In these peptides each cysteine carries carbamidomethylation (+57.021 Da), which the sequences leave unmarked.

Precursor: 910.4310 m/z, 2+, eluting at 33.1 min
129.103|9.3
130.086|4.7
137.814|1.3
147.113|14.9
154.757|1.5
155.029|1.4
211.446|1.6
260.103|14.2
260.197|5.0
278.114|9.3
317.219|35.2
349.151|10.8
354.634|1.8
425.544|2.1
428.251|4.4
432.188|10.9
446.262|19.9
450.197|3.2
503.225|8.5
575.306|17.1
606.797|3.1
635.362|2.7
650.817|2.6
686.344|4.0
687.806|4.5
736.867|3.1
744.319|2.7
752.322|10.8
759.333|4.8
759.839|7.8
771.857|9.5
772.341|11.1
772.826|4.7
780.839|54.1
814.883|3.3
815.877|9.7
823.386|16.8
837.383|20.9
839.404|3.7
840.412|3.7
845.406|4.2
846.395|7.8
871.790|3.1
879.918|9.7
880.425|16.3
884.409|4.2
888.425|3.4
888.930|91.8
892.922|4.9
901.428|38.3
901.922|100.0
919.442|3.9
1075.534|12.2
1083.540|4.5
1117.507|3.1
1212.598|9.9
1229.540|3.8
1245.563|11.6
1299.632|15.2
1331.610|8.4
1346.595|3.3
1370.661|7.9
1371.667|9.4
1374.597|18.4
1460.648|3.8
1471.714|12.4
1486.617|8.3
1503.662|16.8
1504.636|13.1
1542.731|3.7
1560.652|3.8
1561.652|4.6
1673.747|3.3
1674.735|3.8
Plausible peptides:
1. (+43.01)-SFATASHRNTEEEGLK (prob. 99%)
Modified residues: carbamylation on the N-terminus | Molecular formula: C75H118N24O29 | Monoisotopic mass: 1818.8497 Da | Precursor mass error: -1.2 ppm | Share of listed intensity explained: 67% | Bonds covered: 13 of 15 | Source protein: Bcl-2-associated transcription factor 1 (BCLAF1, Q9NYF8) | Residues: 422-437 | Species: Homo sapiens
Fragment ions:
129.10 y1-H2O
130.09 y1-NH3
147.11 y1
260.10 b2-H2O
260.20 y2
278.11 b2
317.22 y3
349.15 b3
428.25 y4-H2O
432.19 b4-H2O
446.26 y4
450.20 b4
503.23 b5-H2O
575.31 y5
606.80 y10^2+
686.34 y6-H2O
687.81 b12^2+
752.32 b13^2+
780.84 b14^2+
837.38 b15^2+
845.41 y15^2+
884.41 b8-NH3
901.43 b8
901.92 parent-NH3^2+
919.44 y8
1075.53 y9
1212.60 y10
1245.56 b11
1299.63 y11
1370.66 y12
1371.67 y12 iso1
1374.60 b12
1471.71 y13
1486.62 b13-NH3
1503.66 b13
1542.73 y14
1560.65 b14
1561.65 b14 iso1
1673.75 b15

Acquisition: The analysed material came from Homo sapiens. Sample details: strain: U2OS; treatment: untreated; time: 0 h; extract: His10-SUMO-2 conjugate purification (denaturing). Protease: trypsin. Fragmentation | HCD.